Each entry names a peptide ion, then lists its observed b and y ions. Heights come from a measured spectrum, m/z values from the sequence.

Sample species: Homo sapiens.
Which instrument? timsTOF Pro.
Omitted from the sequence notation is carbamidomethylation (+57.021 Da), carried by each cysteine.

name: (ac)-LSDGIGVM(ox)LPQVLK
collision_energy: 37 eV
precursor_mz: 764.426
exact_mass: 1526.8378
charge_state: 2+
m_z: [243.134,358.161,359.265,415.182,487.324,528.266,584.377,585.288,684.356,697.461,831.392,844.496,943.565,944.476,1000.586,1113.670,1170.692,1268.656,1372.750,1381.740]
i: [17,45,29,100,8,40,45,29,28,28,20,30,17,15,19,9,18,4,6,13]
annotation: ["b(2)","b(3)","y(3)","b(4)","y(4)","b(5)","y(5)","b(6)","b(7)","y(6)","b(8)","y(7)","y(8)","b(9)","y(9)","y(10)","y(11)","b(12)","y(13)","b(13)"]

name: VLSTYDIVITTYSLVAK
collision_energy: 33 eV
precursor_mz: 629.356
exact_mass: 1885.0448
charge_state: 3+
m_z: [300.192,317.218,498.292,517.334,679.330,680.398,781.445,792.414,882.493,891.482,995.577]
i: [69,63,97,97,92,68,100,32,55,76,45]
annotation: ["b(3)","y(3)","y(9)^2","y(5)","b(6)","y(6)","y(7)","b(7)","y(8)","b(8)","y(9)"]

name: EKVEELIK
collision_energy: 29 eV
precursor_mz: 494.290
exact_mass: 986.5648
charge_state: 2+
m_z: [258.145,260.197,357.213,373.281,486.256,502.324,615.298,631.366,728.383,730.435,841.467,858.529]
i: [22,25,20,30,11,75,28,41,27,100,32,9]
annotation: ["b(2)","y(2)","b(3)","y(3)","b(4)","y(4)","b(5)","y(5)","b(6)","y(6)","b(7)","y(7)"]

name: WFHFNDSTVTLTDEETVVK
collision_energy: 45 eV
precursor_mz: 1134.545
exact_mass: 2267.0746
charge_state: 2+
m_z: [246.181,345.250,446.297,471.214,575.340,618.282,704.383,732.325,819.409,847.352,920.457,934.384,1033.541,1035.432,1134.500,1134.589,1233.657,1348.632,1421.737]
i: [56,44,62,100,15,53,15,26,41,38,40,47,16,27,80,63,26,69,44]
annotation: ["y(2)","y(3)","y(4)","b(3)","y(5)","b(4)","y(6)","b(5)","y(7)","b(6)","y(8)","b(7)","y(9)","b(8)","b(9)","y(10)","y(11)","b(11)","y(13)"]

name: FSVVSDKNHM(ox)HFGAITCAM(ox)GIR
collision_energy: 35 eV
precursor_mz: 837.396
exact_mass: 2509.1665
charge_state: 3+
m_z: [235.108,334.176,345.224,433.245,563.297,581.271,606.797,635.304,649.801,675.326,723.328,723.335,748.844,751.846,763.398,787.364,817.373,824.375,843.906,874.395,877.441,894.430,937.459,938.442,1008.497,1009.964,1014.500,1039.472,1065.518,1089.006,1138.540,1168.535,1182.056,1212.586]
i: [49,60,71,62,44,75,56,33,99,51,67,57,36,99,42,72,55,21,100,22,34,79,10,68,37,42,50,45,46,60,69,57,49,23]
annotation: ["b(2)","b(3)","y(3)","b(4)","y(5)","b(10)^2","y(11)^2","b(6)","b(11)^2","y(12)^2","y(6)","b(12)^2","y(13)^2","b(13)^2","b(7)","b(14)^2","y(14)^2","y(7)","b(15)^2","y(15)^2","b(8)","b(16)^2","y(8)","y(16)^2","y(9)","b(18)^2","b(9)","y(18)^2","y(10)","y(19)^2","y(20)^2","b(21)^2","y(21)^2","y(11)"]

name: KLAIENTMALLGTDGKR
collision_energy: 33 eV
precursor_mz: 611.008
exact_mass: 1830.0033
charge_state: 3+
m_z: [303.214,360.235,373.711,430.253,451.244,486.763,576.310,633.331,669.393,736.395,746.416,770.441,859.500,930.537,972.518,1085.602]
i: [23,100,46,44,41,78,42,62,59,37,28,77,8,77,31,10]
annotation: ["y(2)","y(3)","y(7)^2","y(8)^2","b(8)^2","b(9)^2","y(5)","y(6)","b(6)","b(14)^2","y(7)","b(7)","y(8)","y(9)","b(9)","b(10)"]

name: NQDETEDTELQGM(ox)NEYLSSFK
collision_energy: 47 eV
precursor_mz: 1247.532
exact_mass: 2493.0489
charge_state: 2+
m_z: [358.136,381.213,468.245,581.329,588.226,717.269,744.393,832.296,987.478,1134.514,1175.470,1191.535,1303.528,1319.594,1432.678]
i: [46,55,71,100,95,49,25,12,59,39,29,65,45,47,16]
annotation: ["b(3)","y(3)","y(4)","y(5)","b(5)","b(6)","y(6)","b(7)","y(8)","y(9)","b(10)","y(10)","b(11)","y(11)","y(12)"]

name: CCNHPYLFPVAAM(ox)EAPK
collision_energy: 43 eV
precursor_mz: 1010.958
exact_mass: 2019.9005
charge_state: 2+
m_z: [244.166,315.203,321.069,435.112,444.245,572.170,591.281,662.318,669.223,733.355,832.286,929.476,945.371,1076.545,1092.439,1288.560,1449.745]
i: [39,11,100,83,21,93,22,38,31,35,20,71,31,20,44,10,20]
annotation: ["y(2)","y(3)","b(2)","b(3)","y(4)","b(4)","y(5)","y(6)","b(5)","y(7)","b(6)","y(9)","b(7)","y(10)","b(8)","b(10)","y(13)"]

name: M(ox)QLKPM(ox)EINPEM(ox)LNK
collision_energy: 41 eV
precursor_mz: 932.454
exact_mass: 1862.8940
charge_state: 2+
m_z: [261.156,276.101,389.185,517.280,521.275,614.333,747.371,1003.495,1347.628]
i: [49,74,100,36,58,60,97,31,28]
annotation: ["y(2)","b(2)","b(3)","b(4)","y(4)","b(5)","y(6)","b(8)","y(11)"]

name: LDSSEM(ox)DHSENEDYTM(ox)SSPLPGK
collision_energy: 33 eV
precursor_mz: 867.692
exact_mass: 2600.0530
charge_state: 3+
m_z: [301.187,316.150,414.271,416.715,467.239,511.324,548.771,598.356,631.236,670.806,679.260,685.388,695.757,727.827,753.270,792.348,794.287,832.423,834.802,885.326,931.346,933.471,958.844,1002.359,1018.378,1035.425,1045.875,1096.534,1099.946,1143.462,1147.421,1150.944,1186.978,1227.981,1244.492,1261.464]
i: [100,60,28,69,60,88,97,26,49,65,10,68,49,57,62,23,21,56,63,63,36,51,55,59,45,92,59,10,53,51,10,67,70,70,11,13]
annotation: ["y(3)","b(3)","y(4)","y(8)^2","y(9)^2","y(5)","y(10)^2","y(6)","b(11)^2","y(12)^2","b(6)","y(7)","b(12)^2","y(13)^2","b(13)^2","y(14)^2","b(7)","y(8)","b(14)^2","b(15)^2","b(8)","y(9)","b(16)^2","b(17)^2","b(9)","y(18)^2","b(18)^2","y(10)","y(19)^2","y(20)^2","b(10)","b(20)^2","y(21)^2","b(22)^2","y(22)^2","b(11)"]

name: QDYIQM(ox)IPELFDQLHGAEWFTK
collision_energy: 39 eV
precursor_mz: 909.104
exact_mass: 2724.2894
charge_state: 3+
m_z: [244.093,395.229,407.156,488.238,520.240,544.780,581.308,648.299,739.857,781.388,795.334,796.399,838.409,908.418,909.446,944.451,965.989,975.468,1008.480,1039.506,1088.552,1103.536,1160.078,1216.611,1241.609,1331.638,1394.666,1591.790]
i: [36,12,42,39,39,29,12,31,28,28,16,49,11,24,100,32,27,15,31,65,13,30,23,39,48,51,12,21]
annotation: ["b(2)","y(3)","b(3)","y(8)^2","b(4)","y(9)^2","y(4)","b(5)","y(12)^2","y(6)","b(6)","y(13)^2","y(7)","b(7)","y(15)^2","b(15)^2","y(16)^2","y(8)","b(17)^2","y(17)^2","y(9)","y(18)^2","y(19)^2","y(10)","y(20)^2","y(11)","b(11)","y(13)"]

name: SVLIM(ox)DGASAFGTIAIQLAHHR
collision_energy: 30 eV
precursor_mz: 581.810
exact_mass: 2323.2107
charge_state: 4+
m_z: [300.192,312.178,381.212,413.276,437.754,449.237,473.272,520.274,529.815,560.311,580.338,608.849,633.358,675.338,682.383,717.902,732.360,761.417,761.418,803.397,825.447,874.501,890.429,945.538,961.466,1058.622,1216.691]
i: [39,52,34,23,27,69,98,56,35,24,40,37,87,20,45,27,33,100,48,47,30,58,5,8,24,5,28]
annotation: ["b(3)","y(2)","y(6)^2","b(4)","y(7)^2","y(3)","y(8)^2","y(4)","y(9)^2","b(5)","y(10)^2","y(11)^2","y(5)","b(6)","y(12)^2","y(13)^2","b(7)","y(6)","y(14)^2","b(8)","y(16)^2","y(7)","b(9)","y(8)","b(10)","y(9)","y(11)"]

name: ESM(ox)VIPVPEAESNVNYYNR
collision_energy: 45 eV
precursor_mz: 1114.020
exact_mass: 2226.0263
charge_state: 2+
m_z: [463.186,576.270,615.289,772.391,828.400,1358.597]
i: [78,100,52,38,61,40]
annotation: ["b(4)","b(5)","y(4)","b(7)","y(6)","y(11)"]

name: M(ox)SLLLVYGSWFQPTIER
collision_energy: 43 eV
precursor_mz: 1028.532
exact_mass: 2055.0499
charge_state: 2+
m_z: [235.075,304.162,348.159,461.243,574.327,615.346,673.395,743.405,836.459,890.473,893.480,980.512,1076.552,1163.584,1220.606,1313.660,1383.669,1441.718,1482.738]
i: [58,35,48,100,67,80,28,14,44,22,42,28,14,49,28,13,37,7,7]
annotation: ["b(2)","y(2)","b(3)","b(4)","b(5)","y(5)","b(6)","y(6)","b(7)","y(7)","b(8)","b(9)","y(8)","y(9)","y(10)","b(11)","y(11)","b(12)","y(12)"]